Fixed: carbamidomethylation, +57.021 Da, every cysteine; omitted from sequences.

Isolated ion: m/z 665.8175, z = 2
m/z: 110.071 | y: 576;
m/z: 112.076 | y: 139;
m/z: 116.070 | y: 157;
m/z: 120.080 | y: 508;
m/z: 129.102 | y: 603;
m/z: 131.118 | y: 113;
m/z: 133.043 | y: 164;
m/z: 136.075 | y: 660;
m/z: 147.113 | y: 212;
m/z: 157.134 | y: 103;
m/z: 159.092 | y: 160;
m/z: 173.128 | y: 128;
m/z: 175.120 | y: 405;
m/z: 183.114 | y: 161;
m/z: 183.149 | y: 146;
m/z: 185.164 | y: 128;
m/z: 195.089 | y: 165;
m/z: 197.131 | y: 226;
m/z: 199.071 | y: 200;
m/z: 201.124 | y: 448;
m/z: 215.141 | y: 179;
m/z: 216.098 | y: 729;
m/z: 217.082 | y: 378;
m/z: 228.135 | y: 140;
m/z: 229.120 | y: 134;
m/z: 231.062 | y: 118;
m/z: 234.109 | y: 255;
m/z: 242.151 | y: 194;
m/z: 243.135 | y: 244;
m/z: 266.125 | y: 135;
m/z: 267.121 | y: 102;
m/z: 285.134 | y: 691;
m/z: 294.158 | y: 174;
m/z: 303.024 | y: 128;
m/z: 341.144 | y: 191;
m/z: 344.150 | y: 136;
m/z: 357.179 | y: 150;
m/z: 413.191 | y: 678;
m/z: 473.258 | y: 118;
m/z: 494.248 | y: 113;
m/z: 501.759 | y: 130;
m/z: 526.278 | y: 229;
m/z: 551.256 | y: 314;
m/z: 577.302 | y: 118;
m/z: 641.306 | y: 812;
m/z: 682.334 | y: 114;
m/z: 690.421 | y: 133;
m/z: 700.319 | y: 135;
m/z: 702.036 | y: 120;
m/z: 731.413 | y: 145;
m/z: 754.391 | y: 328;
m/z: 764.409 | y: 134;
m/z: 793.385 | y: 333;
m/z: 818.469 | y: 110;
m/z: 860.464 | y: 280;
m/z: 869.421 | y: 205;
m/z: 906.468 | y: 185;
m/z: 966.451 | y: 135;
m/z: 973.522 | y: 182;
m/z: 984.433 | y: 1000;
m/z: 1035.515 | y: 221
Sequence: FHQLDIDDLQS, probability 99%
Elemental formula: C58H87N15O21
Precursor error: +0.3 ppm
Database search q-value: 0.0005
Peptide ends: one end was not made by the enzyme
Annotated peaks:
- 110.071: Imm-H
- 120.080: Imm-F
- 201.124: int. LD-CO
- 216.098: y2-H2O
- 217.082: y2-NH3
- 229.120: int. LD
- 231.062: int. DD
- 234.109: y2
- 242.151: int. QL
- 266.125: int. HQ
- 267.121: b2-H2O
- 285.134: b2
- 357.179: int. QLD
- 413.191: b3
- 526.278: b4
- 641.306: b5
- 754.391: b6
- 869.421: b7
- 984.433: b8

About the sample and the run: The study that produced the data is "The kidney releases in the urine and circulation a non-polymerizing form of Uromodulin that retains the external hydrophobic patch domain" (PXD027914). Source species: Homo sapiens. Enzyme used for proteolysis: trypsin. Ions fragmented via HCD.